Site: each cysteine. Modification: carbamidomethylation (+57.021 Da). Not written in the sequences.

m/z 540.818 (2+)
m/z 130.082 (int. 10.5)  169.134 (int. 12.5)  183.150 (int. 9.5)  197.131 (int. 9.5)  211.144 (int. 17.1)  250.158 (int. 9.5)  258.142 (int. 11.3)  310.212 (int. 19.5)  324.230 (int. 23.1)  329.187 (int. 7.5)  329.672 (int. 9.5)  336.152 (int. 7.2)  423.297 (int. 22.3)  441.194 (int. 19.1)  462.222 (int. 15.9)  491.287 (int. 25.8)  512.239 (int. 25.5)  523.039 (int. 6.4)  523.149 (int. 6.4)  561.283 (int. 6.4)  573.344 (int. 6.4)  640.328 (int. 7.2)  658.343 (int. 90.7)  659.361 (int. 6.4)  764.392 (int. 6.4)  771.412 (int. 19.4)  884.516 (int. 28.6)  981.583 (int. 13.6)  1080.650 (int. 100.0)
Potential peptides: {"VPLLPVDEAK": "confident, 99%"}
Mods: none
Calculated mass: 1079.6227 Da
Intensity explained: 63%
Backbone bonds with an ion: 6 of 9
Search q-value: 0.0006
Precursor neutral mass: 1079.621 Da
Explained peaks: y4 (462.222); y5 (561.283); y6 (658.343); y6++ (329.672); y7 (771.412); y8 (884.516); y9++ (491.287); b2 (197.131); b3 (310.212); b4 (423.297); y3-H2O (329.187); y6-H2O (640.328); a2 (169.134); internal-PL-CO (183.150); internal-PL (211.144); internal-PLL (324.230); internal-PVDEA (512.239)

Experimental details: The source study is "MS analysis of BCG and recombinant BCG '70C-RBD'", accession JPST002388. Sample conditions: organism: Mycobacterium bovis BCG; medium: Sauton medium; extract: SDS-PAGE gel band, in-gel trypsin digest. Enzymatic digestion was performed using trypsin. The mass spectrometer used for acquisition was TripleTOF 5600.